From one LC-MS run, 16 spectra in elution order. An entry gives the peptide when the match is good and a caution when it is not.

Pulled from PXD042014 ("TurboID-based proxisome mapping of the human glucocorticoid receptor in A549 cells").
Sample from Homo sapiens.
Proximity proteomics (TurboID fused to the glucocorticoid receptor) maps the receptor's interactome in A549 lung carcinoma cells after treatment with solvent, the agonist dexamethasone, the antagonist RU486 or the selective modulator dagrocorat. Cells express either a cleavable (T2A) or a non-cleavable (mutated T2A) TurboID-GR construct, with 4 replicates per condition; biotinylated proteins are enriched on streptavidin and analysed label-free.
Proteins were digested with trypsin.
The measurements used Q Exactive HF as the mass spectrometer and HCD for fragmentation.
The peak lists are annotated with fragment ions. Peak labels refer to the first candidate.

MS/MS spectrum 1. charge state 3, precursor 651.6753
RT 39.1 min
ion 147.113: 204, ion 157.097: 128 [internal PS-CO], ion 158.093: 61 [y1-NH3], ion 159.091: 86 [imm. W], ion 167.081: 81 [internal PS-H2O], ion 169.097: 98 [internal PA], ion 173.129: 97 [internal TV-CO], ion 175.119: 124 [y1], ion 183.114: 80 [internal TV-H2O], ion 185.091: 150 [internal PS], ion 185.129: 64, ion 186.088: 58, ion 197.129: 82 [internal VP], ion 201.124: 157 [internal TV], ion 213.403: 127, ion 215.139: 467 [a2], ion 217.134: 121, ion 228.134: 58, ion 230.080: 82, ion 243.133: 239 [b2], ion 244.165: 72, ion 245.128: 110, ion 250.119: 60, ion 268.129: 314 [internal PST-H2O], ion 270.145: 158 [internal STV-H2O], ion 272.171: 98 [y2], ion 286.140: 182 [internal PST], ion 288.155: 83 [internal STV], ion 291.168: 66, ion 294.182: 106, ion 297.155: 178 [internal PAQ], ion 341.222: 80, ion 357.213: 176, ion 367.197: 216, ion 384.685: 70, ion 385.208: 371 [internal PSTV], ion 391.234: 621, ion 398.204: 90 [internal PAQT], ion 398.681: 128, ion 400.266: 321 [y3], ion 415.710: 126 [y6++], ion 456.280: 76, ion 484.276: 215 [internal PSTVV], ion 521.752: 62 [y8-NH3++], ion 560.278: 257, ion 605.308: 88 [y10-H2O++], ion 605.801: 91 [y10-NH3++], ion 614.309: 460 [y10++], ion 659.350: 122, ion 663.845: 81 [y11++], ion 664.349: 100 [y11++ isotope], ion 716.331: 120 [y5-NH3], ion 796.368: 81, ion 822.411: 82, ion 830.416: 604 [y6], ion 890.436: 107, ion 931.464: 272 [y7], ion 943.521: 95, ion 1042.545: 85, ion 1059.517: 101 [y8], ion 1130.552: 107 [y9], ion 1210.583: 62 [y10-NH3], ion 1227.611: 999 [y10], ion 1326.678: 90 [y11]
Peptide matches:
* IEPSTVVPAQTPW[+31.9898]DKPR (85%)

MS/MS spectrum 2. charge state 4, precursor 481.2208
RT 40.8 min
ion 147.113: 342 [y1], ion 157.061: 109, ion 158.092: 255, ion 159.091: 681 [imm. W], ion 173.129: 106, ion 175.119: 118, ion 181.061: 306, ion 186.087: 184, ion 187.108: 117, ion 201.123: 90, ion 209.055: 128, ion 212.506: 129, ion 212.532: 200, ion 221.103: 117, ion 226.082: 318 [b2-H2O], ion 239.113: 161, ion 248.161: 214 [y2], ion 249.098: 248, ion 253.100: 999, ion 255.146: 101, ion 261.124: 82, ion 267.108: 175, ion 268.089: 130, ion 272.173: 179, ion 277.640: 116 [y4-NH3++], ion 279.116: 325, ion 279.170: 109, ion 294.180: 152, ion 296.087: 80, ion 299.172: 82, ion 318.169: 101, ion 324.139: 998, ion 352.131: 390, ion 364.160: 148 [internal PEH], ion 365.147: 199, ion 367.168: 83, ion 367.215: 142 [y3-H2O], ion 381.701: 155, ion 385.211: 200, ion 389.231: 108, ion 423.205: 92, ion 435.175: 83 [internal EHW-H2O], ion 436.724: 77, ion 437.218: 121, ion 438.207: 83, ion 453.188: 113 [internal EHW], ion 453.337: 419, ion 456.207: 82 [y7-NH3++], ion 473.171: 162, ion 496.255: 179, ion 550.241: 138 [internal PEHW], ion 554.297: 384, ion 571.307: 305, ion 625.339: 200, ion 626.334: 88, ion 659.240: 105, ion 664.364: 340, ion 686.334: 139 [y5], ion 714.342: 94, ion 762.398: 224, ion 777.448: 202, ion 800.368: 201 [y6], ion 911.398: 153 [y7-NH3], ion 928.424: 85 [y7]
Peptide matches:
* ENSPEHWLQNDWHTK at M+1 (90%)

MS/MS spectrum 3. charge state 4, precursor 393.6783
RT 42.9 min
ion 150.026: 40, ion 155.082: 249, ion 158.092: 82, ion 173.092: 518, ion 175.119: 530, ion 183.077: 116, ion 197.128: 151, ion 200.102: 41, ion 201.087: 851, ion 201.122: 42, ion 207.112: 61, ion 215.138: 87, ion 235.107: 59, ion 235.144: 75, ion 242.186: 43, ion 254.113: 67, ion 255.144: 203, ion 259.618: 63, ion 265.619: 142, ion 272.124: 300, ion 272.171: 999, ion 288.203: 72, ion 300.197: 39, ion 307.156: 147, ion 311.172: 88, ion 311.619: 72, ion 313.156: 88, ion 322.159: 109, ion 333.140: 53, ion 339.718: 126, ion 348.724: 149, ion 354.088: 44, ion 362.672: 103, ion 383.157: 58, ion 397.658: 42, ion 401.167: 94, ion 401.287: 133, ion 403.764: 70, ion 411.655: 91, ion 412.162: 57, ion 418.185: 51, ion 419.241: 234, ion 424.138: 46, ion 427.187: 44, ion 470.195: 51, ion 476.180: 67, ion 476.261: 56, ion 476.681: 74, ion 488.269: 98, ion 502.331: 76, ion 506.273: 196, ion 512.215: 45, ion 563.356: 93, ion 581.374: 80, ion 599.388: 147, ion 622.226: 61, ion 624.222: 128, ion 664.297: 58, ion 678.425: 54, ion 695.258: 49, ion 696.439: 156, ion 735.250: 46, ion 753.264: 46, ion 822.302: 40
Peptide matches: unknown

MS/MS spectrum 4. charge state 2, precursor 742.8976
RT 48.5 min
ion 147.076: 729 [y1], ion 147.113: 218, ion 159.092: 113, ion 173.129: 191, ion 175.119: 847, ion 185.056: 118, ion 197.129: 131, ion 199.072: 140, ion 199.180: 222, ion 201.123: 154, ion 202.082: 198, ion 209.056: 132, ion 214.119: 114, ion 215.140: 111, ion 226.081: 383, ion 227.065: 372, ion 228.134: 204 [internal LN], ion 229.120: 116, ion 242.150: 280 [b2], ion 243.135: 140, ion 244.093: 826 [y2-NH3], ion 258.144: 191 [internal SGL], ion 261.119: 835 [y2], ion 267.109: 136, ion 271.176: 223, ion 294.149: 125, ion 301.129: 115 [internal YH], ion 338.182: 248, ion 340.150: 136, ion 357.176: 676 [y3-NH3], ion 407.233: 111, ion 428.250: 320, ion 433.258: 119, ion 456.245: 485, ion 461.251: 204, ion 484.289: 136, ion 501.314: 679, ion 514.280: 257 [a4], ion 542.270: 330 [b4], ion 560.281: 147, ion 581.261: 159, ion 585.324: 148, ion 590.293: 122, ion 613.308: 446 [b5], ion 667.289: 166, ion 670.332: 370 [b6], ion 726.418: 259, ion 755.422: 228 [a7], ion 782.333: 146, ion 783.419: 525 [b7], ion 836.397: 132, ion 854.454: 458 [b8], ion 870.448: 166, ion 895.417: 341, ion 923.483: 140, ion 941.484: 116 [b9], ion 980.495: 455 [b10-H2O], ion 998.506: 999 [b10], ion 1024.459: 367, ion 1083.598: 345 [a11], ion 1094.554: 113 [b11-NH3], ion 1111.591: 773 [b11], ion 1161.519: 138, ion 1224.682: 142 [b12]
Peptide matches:
* LQYHAGLASGLLNQ (99%)

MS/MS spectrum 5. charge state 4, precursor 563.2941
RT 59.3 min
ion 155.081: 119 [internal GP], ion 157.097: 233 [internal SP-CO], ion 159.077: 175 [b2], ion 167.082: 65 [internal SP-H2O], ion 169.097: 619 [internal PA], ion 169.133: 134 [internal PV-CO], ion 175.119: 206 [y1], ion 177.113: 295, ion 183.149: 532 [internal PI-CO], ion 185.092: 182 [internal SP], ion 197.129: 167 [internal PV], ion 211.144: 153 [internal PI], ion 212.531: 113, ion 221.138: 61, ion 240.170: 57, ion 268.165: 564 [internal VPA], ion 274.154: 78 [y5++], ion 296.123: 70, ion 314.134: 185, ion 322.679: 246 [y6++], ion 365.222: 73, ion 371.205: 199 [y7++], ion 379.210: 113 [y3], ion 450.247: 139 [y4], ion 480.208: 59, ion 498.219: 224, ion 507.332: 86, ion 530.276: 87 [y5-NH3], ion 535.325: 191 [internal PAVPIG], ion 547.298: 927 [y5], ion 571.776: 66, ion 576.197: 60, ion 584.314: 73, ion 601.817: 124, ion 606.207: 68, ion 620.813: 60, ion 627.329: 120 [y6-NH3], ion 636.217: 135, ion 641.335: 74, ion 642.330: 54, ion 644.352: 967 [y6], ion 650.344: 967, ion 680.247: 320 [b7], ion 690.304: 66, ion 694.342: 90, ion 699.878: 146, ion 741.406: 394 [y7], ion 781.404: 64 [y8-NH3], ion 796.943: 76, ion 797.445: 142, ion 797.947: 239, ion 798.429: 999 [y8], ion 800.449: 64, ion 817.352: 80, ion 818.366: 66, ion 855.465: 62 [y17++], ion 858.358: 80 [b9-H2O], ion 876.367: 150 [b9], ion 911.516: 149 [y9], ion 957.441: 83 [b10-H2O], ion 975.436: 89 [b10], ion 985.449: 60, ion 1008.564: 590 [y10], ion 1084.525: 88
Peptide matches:
* ASPSPTDPVVPAVPIGPPPAGFR + an aluminium ion in place of three protons (+23.958 Da) (site open) (90%)

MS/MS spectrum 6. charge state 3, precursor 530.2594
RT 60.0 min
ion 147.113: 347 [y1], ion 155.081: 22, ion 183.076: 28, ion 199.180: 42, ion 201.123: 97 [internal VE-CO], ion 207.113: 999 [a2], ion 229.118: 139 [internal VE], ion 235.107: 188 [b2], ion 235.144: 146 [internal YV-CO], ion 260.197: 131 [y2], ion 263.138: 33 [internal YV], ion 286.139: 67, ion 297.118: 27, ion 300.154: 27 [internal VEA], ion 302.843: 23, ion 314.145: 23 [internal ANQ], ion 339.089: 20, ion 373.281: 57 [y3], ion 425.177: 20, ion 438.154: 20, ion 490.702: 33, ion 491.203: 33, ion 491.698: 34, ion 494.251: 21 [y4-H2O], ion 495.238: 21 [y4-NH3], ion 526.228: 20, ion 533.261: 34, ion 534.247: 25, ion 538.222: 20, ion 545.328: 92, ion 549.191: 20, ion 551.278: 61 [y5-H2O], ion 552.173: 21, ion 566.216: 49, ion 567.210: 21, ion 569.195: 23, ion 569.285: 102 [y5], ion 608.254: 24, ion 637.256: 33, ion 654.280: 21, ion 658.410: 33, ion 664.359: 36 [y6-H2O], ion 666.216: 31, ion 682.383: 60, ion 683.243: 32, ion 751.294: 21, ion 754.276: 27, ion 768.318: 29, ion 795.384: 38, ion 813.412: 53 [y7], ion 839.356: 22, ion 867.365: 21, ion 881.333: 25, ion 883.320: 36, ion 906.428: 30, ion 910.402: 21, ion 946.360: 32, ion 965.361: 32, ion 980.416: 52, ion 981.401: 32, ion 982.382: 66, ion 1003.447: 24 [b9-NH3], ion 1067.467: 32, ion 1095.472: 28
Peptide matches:
* AYVEANQMLGDLIK + an aluminium ion in place of three protons (+23.958 Da) (site open) (90%)

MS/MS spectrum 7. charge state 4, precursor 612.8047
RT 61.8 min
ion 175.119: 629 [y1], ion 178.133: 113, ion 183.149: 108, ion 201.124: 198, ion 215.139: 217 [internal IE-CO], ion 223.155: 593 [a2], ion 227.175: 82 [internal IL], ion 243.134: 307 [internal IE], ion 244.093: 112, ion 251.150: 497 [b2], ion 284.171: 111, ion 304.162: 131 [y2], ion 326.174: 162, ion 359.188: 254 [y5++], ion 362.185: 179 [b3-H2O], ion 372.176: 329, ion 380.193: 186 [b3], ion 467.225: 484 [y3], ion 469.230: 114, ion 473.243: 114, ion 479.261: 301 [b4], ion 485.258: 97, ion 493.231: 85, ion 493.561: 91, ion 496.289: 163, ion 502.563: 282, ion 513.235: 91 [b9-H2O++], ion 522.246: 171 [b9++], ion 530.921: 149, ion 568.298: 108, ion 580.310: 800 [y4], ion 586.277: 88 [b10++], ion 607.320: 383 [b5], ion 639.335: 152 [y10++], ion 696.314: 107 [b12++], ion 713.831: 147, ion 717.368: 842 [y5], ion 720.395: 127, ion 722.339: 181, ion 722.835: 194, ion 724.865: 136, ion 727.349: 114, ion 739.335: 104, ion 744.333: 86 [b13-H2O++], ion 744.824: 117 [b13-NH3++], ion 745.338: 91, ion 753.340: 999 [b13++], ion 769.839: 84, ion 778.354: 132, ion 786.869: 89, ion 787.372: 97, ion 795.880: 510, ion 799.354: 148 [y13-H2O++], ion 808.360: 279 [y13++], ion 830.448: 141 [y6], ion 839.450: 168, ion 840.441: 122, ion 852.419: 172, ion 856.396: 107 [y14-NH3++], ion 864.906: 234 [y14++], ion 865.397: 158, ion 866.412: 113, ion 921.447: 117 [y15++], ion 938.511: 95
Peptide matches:
* HIEVQILGDQYGNILHLYER with a calcium ion in place of two protons (+37.947 Da) (unlocalised) (90%)

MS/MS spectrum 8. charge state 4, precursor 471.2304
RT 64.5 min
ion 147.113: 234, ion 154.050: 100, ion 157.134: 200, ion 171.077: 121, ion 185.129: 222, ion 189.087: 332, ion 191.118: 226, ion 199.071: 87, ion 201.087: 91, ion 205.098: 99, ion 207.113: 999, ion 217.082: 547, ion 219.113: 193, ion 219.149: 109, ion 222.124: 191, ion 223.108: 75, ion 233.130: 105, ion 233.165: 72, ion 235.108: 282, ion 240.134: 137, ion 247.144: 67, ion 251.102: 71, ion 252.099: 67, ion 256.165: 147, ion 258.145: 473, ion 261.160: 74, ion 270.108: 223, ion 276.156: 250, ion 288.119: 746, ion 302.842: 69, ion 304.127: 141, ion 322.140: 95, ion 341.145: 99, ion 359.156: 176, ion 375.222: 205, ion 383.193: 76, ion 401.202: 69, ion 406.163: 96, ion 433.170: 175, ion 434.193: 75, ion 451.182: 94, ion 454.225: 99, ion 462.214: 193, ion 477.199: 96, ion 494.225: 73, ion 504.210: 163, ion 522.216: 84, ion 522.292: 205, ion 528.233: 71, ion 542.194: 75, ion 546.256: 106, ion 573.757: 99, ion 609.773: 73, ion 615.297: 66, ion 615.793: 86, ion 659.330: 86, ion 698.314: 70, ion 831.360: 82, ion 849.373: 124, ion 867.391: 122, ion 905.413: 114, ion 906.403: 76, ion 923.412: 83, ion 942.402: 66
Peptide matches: unknown

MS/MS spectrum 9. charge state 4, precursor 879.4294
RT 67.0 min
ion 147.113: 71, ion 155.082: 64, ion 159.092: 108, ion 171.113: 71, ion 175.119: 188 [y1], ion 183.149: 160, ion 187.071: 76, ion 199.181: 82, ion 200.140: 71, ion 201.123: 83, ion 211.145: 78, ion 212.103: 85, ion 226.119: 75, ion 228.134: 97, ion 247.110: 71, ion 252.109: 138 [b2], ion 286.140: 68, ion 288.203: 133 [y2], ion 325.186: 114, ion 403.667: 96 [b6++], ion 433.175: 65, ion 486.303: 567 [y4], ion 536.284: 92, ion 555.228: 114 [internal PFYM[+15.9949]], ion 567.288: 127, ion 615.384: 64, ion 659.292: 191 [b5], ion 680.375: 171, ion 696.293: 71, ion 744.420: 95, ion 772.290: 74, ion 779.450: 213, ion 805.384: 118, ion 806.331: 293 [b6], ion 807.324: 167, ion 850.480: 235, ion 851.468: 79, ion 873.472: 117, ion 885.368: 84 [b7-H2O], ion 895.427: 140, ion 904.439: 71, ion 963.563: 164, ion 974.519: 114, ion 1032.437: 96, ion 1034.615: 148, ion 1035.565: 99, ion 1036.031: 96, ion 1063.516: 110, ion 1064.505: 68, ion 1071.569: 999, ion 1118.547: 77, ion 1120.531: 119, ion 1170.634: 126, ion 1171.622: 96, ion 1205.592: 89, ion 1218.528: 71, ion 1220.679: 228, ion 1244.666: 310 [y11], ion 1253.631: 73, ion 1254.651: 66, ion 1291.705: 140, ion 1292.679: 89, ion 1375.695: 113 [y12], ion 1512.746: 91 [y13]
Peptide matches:
* NHPFYM[+15.9949]PLN[+0.9840]PTDPLLAYHMPGLYNVDPTIR at M+1 (85%)
* NHPFYM[+15.9949]PLNPTDPLLAYHMPGLYNVDPTIR at M+2 (5%)

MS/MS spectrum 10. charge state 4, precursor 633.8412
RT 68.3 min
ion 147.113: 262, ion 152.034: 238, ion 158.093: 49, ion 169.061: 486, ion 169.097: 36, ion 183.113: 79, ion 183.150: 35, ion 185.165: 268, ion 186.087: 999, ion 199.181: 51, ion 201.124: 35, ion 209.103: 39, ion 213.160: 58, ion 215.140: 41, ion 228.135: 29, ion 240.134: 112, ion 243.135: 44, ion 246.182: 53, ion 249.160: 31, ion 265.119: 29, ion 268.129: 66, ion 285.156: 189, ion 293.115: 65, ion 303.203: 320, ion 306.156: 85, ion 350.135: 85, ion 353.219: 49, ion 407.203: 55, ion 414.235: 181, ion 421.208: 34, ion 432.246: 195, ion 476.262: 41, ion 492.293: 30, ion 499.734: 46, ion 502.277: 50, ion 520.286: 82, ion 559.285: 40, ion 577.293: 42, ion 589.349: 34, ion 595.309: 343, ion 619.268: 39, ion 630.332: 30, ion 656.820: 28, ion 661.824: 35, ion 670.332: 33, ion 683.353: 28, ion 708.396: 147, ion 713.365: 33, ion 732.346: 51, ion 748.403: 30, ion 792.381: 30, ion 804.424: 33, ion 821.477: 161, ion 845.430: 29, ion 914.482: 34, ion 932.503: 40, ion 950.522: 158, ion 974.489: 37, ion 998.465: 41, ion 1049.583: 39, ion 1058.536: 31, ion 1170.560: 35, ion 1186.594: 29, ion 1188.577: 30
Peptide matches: not identified

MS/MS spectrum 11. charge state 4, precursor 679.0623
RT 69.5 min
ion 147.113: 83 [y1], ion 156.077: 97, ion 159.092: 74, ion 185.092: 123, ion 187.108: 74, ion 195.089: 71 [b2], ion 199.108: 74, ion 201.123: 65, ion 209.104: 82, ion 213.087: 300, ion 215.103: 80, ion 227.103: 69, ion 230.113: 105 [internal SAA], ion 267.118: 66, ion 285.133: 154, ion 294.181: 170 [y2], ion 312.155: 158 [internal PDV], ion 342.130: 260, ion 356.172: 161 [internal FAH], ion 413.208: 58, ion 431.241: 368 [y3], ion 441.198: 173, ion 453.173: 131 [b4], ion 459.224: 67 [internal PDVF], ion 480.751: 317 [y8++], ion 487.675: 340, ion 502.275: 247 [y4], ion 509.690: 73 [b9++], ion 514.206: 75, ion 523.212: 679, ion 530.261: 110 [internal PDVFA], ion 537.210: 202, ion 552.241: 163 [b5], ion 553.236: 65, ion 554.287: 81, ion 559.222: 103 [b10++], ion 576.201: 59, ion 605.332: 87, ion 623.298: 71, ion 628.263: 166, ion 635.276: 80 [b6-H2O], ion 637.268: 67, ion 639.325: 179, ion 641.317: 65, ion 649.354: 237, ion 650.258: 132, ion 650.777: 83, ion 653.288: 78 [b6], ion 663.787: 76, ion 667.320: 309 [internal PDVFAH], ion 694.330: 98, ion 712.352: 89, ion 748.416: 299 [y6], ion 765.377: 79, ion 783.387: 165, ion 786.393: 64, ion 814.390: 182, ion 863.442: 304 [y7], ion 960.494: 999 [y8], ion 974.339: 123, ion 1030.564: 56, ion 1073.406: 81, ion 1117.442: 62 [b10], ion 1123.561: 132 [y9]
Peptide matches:
* HGEEVTPEDVLSAAMYPDVFAHFK with an aluminium ion in place of three protons (+23.958 Da) (unlocalised) (90%)

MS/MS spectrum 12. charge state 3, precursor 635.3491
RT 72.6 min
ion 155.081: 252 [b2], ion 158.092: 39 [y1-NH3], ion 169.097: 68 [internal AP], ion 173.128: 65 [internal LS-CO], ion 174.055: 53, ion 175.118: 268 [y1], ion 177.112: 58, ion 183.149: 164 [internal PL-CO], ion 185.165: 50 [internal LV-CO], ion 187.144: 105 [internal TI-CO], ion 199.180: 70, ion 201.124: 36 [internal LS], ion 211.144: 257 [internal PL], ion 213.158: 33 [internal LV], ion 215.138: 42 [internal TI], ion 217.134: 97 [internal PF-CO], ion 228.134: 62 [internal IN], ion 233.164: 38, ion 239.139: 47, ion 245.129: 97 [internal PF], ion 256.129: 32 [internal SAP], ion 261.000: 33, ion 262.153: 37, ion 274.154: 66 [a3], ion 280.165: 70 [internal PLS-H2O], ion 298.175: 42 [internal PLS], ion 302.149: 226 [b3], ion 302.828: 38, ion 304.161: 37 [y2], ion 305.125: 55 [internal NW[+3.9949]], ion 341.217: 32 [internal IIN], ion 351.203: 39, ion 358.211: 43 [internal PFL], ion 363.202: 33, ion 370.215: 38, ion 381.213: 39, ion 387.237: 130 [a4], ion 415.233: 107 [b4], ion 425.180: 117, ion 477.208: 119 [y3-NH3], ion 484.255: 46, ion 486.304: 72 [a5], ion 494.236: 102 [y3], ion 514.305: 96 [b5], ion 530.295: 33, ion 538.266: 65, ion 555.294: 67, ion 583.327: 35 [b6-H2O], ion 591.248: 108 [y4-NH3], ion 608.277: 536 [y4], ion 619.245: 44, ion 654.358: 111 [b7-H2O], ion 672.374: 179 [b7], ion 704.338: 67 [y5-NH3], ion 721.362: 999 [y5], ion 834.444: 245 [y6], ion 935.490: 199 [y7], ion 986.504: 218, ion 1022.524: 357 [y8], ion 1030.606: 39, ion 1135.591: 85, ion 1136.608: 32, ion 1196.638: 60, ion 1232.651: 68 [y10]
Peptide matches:
* GPFLVSAPLSTIINW[+3.9949]ER (90%)

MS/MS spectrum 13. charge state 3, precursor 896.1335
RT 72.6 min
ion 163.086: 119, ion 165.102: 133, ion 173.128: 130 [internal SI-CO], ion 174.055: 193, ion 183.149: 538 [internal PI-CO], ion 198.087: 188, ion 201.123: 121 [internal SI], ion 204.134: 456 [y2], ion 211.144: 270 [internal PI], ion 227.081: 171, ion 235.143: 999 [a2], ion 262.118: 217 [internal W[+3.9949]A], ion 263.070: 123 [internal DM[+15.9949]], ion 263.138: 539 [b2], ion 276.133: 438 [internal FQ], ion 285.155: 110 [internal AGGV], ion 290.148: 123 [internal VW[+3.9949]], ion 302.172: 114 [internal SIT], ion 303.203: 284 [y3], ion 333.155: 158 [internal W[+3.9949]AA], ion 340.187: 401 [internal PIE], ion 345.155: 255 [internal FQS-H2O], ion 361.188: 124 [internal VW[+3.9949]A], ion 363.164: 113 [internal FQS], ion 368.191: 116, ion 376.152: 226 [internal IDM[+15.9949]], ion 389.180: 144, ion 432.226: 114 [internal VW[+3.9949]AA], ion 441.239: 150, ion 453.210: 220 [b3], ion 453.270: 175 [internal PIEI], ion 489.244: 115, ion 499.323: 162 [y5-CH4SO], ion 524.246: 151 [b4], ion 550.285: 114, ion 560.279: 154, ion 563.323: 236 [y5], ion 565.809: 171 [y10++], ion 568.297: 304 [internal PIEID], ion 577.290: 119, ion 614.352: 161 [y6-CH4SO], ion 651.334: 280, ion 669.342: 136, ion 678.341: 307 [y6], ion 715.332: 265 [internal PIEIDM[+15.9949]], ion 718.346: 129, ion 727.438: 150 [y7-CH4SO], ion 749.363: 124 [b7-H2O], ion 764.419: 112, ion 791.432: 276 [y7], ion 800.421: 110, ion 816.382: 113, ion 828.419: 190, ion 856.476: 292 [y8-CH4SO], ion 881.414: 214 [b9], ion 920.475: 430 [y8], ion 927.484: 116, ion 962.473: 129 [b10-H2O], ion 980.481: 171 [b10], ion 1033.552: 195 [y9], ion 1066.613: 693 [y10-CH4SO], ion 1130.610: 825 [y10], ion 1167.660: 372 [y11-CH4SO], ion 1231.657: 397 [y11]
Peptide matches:
* YVW[+3.9949]AATAGGVFQSITPIEIDM[+15.9949]IVGK (90%)

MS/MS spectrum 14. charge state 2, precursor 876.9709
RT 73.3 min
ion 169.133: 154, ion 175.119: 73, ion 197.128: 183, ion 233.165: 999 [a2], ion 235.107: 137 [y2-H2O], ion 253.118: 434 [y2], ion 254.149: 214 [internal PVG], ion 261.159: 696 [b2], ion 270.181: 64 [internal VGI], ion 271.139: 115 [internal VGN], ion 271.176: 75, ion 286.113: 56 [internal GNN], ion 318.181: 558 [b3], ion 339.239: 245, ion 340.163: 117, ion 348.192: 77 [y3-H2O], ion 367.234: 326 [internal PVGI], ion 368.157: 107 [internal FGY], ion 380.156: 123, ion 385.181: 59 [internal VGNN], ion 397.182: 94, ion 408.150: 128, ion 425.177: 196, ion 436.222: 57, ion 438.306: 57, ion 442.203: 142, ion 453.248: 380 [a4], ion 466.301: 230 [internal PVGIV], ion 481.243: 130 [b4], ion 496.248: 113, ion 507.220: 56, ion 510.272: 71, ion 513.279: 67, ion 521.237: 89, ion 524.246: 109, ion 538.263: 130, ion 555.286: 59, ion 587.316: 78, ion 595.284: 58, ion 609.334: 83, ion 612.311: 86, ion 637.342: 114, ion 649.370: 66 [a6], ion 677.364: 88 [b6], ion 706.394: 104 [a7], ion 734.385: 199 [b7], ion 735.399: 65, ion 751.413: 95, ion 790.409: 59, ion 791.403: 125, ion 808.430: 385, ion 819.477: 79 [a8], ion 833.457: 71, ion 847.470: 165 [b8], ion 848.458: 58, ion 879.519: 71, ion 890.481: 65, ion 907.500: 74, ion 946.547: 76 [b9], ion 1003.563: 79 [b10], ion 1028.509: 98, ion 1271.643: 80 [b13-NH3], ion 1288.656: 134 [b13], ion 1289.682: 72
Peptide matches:
* IFGYPVGIVGNNGVLFS (99%)

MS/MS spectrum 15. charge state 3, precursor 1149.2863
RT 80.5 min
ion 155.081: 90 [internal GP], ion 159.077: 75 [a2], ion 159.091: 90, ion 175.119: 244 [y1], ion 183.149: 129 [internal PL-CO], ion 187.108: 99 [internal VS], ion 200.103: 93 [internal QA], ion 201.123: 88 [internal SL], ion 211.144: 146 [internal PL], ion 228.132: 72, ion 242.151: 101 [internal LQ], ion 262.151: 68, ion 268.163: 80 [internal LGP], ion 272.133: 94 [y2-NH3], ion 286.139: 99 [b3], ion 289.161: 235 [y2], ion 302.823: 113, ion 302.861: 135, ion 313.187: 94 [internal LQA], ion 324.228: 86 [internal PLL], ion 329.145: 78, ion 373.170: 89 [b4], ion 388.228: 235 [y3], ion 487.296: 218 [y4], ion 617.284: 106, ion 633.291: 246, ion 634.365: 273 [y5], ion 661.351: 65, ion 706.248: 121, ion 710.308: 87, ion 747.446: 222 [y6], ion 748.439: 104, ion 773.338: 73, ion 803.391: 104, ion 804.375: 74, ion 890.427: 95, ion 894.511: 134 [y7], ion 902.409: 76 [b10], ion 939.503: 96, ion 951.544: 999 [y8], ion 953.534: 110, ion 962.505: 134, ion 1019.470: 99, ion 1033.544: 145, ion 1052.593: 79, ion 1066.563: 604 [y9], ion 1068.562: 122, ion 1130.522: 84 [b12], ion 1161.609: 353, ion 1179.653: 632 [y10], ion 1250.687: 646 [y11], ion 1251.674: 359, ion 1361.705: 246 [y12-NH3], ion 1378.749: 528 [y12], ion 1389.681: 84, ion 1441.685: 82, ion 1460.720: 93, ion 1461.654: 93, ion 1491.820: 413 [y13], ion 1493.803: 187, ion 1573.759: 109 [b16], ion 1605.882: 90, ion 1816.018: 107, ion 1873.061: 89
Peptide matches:
* ADVSSTGQGVIDKDSLGPLLLQALDGFLFVVNR at M+1 (99%)

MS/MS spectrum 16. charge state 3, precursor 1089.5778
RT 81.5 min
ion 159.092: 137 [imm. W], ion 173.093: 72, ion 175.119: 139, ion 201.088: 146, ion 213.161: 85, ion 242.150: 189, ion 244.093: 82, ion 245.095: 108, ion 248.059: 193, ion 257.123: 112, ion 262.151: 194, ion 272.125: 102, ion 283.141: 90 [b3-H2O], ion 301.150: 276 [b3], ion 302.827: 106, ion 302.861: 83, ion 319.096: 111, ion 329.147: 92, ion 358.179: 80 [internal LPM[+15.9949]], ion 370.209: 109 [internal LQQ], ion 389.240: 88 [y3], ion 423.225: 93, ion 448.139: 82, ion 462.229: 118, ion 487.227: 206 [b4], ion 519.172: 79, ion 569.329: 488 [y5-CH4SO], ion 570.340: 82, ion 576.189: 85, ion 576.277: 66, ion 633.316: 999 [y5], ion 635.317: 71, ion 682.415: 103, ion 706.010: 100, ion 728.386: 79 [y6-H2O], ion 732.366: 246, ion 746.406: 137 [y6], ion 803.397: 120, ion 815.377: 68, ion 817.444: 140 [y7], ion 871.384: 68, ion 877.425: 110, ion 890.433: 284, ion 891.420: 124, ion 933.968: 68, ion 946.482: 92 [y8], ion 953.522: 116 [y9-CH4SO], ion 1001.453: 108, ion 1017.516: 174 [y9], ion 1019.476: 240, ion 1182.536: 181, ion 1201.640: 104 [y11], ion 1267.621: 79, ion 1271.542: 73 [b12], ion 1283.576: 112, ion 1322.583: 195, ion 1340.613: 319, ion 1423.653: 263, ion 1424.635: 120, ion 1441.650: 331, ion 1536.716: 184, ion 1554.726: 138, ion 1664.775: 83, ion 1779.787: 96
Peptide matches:
* NSVWTQDGPSAQILQQLVVLAAEALPM[+15.9949]LEK at M+1 (90%)